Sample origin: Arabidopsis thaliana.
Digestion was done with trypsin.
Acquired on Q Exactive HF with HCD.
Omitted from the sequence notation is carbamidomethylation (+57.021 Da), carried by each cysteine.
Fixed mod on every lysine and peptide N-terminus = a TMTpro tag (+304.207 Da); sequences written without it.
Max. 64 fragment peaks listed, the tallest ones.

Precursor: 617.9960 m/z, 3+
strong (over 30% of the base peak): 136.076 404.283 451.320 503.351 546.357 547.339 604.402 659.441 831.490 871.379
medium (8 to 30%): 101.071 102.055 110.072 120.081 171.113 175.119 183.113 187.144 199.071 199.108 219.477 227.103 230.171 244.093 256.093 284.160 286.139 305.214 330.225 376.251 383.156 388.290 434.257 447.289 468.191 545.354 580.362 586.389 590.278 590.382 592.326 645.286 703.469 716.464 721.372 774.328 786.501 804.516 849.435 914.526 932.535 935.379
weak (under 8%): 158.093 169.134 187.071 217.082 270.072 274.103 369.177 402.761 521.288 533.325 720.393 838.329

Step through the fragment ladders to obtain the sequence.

The 3+ precursor at m/z 617.9960 corresponds to a neutral mass of 1850.966 Da.

y fragments, read from the C-terminus, starting with one water and one proton (19.018):
y1 175.119: +156.101 = R
y 838.329: +663.210 = a gap, not read here
y 935.379: +97.050 = P
Remainder from the last y ion to MH+: 916.59 = a gap, not read here

b series, reading in from the N-terminus, initial value a proton (1.007):
b1 404.283: +403.276 = V with the terminal +304.21
b2 503.351: +99.068 = V
b3 604.402: +101.051 = T
b4 703.469: +99.067 = V
b5 804.516: +101.047 = T

Given the precursor mass, the b ion at 804.516 and the y ion at 935.379 break bonds that are 113.09 apart: L/I

Sequence with mass gaps: VVTVTLP[663.210]R. Read L as L or I.

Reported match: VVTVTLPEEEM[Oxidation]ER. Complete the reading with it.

663.210: EEEM[Oxidation]E, 663.206 by calculation
Calculated mass 1850.962 Da; observed 1850.966 Da.

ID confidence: confident
Identified fragments: y1 +R (175.12) | y6 (838.33) | y7 +P (935.38) | y7^2 (468.19) | b1 +V (404.28) | b2 +V (503.35) | b3 +T (604.40) | b4 +V (703.47) | b5 +T (804.52) | y1-NH3 (158.09) | y5-CH4SO (645.29) | y6-CH4SO (774.33) | y7-CH4SO (871.38) | b3-H2O (586.39) | b5-H2O (786.50) | Imm-E (102.06) | whole tag (305.21)